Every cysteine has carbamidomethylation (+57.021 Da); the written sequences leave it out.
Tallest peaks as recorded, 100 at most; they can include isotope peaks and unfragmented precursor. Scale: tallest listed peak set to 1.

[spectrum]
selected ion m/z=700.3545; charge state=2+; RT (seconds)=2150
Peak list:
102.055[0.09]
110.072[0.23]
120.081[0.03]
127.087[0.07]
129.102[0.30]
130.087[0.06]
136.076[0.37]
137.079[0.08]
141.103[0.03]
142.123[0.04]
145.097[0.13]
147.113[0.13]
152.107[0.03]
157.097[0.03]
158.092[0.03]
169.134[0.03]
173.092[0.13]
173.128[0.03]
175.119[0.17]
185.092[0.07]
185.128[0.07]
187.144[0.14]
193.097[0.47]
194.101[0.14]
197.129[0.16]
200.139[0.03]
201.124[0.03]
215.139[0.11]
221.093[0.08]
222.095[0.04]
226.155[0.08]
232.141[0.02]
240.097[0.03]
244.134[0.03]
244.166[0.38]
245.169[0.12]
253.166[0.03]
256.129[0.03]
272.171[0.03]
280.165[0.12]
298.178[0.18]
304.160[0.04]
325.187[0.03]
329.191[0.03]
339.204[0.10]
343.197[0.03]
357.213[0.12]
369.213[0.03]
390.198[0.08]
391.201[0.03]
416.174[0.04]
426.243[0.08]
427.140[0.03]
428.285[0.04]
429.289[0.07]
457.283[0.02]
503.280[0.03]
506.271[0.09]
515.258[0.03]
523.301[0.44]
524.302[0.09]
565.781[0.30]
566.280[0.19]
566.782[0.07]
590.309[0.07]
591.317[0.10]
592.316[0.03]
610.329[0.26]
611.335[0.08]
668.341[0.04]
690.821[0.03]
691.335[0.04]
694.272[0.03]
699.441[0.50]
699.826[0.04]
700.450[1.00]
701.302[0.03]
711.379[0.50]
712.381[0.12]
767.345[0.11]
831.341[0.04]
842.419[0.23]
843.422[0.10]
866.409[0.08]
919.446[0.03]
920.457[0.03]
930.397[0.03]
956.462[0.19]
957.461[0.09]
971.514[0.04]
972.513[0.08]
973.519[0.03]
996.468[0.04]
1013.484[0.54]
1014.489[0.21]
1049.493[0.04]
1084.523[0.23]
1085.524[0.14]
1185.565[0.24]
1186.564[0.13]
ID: LTTAGNMTSPPGPR (99%)
Modifications: none; Formula: C58H98N18O20S; Precursor mass error: +1.4 ppm; Intensity explained: 42%; Protein match: Cytochrome P450 (DPMN_191085, A0A9D3Y1S4); Location: 38-51
Peak identities: y_10 at 1013.484, y_7 at 711.379, y_5 at 523.301, y_6 at 610.329, y_12 at 1185.565, y_11 at 1084.523, y_8 at 842.419, y_10+i at 1014.489, y_9 at 956.462, b_3-H2O at 298.178, y_1 at 175.119, b_2-H2O at 197.129, a_2 at 187.144, y_11+i at 1085.524, int(TA) at 173.092, int(TA-CO) at 145.097, y_12+i at 1186.564, y_7+i at 712.381, b_2 at 215.139, y_8+i at 843.422, y_5-NH3 at 506.271, y_9+i at 957.461, y_5+i at 524.302, y_6+i at 611.335, y_4 at 426.243, int(SP) at 185.092, y_10-NH3 at 996.468, int(SP-CO) at 157.097, b_4-H2O at 369.213, y_1-NH3 at 158.092, y_3 at 329.191, y_2 at 272.171

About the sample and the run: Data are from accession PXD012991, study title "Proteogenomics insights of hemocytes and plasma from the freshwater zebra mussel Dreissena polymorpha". The sample analysed here came from Dreissena polymorpha. The proteins were cleaved with trypsin. MS instrument: Q Exactive.